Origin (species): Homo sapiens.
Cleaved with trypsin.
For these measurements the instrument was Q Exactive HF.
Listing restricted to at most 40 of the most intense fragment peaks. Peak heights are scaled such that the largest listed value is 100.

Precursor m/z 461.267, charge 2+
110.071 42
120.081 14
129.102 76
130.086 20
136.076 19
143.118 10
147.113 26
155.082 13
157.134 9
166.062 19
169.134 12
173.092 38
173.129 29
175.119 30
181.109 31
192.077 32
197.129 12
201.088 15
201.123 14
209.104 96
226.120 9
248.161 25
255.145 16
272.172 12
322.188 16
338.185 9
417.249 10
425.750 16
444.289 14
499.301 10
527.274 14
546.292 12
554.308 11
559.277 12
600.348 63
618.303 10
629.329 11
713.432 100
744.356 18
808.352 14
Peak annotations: {"175.119": "y1", "272.172": "y2", "499.301": "y4", "600.348": "y5", "713.432": "y6", "425.750": "y7²⁺", "209.104": "b2", "322.188": "b3", "255.145": "y2-NH3", "181.109": "a2", "173.129": "int(TV-CO)", "201.123": "int(TV)", "226.120": "int(QP)", "110.071": "H immonium"}
Candidates, best first:
1. AHLTVQPR | 99%
Mods: none
Formula: C40H68N14O11
Monoisotopic mass: 920.5192 Da
Intensity explained: 51%
Backbone bonds with an ion: 6 of 7
Protein match: Peroxidasin homolog (PXDN, Q92626)
Protein's organism: Homo sapiens
Order not shown by the fragments: V5-Q6